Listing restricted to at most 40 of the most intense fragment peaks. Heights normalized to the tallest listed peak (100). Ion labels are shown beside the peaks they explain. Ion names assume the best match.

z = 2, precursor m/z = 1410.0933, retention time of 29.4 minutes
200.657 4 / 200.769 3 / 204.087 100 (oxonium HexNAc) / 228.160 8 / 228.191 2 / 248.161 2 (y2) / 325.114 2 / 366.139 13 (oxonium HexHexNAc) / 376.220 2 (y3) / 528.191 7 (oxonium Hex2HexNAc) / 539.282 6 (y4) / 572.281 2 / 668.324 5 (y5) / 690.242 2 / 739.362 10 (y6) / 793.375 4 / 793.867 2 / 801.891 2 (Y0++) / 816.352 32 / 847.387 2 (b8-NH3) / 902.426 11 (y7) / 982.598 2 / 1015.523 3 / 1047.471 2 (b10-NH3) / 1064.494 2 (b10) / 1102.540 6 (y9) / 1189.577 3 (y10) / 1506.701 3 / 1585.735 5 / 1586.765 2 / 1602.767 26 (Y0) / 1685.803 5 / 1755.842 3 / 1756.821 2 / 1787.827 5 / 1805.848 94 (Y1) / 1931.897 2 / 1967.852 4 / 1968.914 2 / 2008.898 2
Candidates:
* ALDN(+1216.42)SSLYAEYQTK 0.90
Elemental formula: C116H183N19O61
Precursor error: -2.9 ppm
Share of listed intensity explained: 75%
Bonds covered: 8 of 13
Precursor neutral mass: 2818.172 Da
Residues whose order the peaks leave open: A1-N4, S6-L7, T13-K14

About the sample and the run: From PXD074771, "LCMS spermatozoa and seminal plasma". Derived from Equus caballus. Paired proteomic comparison of seminal plasma and spermatozoa fractions obtained from the same ejaculates of adult stallions. The aim is to compare abundance-based functional specialization between the two semen compartments. The digest was prepared with trypsin. MS/MS on Q Exactive HF, fragmentation by HCD.